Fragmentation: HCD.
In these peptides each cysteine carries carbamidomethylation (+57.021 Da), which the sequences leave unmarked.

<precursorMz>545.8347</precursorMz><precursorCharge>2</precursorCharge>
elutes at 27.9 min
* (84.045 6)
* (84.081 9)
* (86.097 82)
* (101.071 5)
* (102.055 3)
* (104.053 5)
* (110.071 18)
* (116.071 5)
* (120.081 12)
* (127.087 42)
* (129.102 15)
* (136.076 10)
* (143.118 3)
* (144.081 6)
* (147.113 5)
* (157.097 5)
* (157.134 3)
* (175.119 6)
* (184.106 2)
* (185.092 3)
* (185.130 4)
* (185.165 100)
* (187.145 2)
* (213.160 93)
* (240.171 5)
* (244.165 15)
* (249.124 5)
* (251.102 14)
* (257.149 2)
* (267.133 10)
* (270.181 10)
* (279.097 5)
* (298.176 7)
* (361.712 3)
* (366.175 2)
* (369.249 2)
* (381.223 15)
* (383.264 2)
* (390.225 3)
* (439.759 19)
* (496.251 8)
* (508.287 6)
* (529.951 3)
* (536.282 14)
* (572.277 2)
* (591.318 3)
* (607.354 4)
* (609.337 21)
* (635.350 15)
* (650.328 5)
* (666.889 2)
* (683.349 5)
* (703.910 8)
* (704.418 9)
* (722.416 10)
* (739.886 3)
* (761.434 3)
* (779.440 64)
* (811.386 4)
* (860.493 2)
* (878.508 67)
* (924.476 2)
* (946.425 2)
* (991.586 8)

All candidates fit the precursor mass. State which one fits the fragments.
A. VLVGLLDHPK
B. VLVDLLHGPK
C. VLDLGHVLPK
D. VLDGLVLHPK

VLVGLLDHPK, listed as A.

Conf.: 99%
Annotated peaks: [(147.113, "y1"), (244.165, "y2"), (381.223, "y3"), (496.251, "y4"), (609.337, "y5"), (722.416, "y6"), (361.712, "y6++"), (779.440, "y7"), (390.225, "y7++"), (878.508, "y8"), (439.759, "y8++"), (991.586, "y9"), (213.160, "b2"), (369.249, "b4"), (129.102, "y1-H2O"), (591.318, "y5-H2O"), (761.434, "y7-H2O"), (860.493, "y8-H2O"), (185.165, "a2"), (157.097, "int(VG)"), (270.181, "int(LVG)"), (366.175, "int(LDH)"), (383.264, "int(LVGL)"), (84.081, "imm K-NH3"), (86.097, "imm L/I"), (110.071, "imm H")]